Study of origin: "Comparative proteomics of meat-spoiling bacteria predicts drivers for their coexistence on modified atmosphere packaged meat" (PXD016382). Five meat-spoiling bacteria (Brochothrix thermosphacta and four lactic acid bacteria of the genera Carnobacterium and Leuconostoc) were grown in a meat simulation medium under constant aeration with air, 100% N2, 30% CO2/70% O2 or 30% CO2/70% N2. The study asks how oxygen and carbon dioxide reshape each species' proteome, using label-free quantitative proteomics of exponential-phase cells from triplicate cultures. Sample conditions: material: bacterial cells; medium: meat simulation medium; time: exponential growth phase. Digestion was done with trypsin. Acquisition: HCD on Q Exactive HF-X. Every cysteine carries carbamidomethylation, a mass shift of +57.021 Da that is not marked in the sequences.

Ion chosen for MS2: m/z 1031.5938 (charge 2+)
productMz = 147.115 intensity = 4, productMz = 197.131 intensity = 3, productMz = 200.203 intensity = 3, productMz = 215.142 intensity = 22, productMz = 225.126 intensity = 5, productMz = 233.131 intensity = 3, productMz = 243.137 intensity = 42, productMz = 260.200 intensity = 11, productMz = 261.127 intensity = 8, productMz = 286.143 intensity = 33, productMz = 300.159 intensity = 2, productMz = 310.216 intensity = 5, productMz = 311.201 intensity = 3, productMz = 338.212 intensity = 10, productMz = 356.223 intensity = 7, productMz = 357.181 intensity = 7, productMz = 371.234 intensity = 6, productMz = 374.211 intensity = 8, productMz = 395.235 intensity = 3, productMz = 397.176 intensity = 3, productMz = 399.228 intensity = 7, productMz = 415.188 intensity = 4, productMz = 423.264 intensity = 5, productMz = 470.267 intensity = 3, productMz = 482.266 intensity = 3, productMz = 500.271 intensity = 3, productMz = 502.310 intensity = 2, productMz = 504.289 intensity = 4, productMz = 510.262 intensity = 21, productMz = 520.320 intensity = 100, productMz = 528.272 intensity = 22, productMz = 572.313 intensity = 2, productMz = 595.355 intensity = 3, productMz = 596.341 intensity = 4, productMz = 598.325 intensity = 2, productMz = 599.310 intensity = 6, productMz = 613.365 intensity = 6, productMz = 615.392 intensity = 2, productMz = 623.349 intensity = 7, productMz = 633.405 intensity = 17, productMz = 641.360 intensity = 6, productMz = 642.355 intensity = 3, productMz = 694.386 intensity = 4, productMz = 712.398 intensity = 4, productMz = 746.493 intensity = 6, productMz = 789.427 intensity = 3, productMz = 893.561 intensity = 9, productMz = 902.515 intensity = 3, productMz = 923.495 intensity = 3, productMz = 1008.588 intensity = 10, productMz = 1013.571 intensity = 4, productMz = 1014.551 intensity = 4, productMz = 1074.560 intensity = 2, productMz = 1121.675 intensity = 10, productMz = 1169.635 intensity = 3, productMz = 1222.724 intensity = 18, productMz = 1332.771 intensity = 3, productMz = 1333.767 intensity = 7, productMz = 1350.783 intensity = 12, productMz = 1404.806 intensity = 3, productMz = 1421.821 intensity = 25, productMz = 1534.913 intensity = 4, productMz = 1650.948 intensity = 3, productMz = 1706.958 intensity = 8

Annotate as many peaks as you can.
y1 = 147.115, y2 = 260.200, y3 = 423.264, y4 = 520.320, y5 = 633.405, y6 = 746.493, y7 = 893.561, y8 = 1008.588, y9 = 1121.675, y10 = 1222.724, y11 = 1350.783, y12 = 1421.821, y13 = 1534.913, y15 = 1706.958, b2 = 243.137, b3 = 356.223, b5 = 528.272, b6 = 641.360, b7 = 712.398, y4-H2O = 502.310, y11-H2O = 1332.771, y11-NH3 = 1333.767, y12-NH3 = 1404.806, b2-H2O = 225.126, b3-H2O = 338.212, b4-H2O = 395.235, b5-H2O = 510.262, b6-H2O = 623.349, b7-H2O = 694.386, b9-H2O = 923.495, a2 = 215.142, a6 = 613.365, internal PY-CO = 233.131, internal PY = 261.127, internal IGD = 286.143, internal DIA = 300.159, internal GDIA = 357.181, internal LPY = 374.211, internal LIGD = 399.228

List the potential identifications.
ELIGDIAQTLDFLLPYLK, near certain

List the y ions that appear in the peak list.
y1, y2, y3, y4, y5, y6, y7, y8, y9, y10, y11, y12, y13 and y15.

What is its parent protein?
Acetolactate synthase AlsS (CKN69_12080, A0A5F0MCT4, Carnobacterium divergens), residues 315 to 332 (not unique: other genes encoding it, 1).

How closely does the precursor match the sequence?
The theoretical m/z is 1031.5772, which gives an error of +16.1 ppm.

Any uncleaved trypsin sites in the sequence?
Missed sites: 0.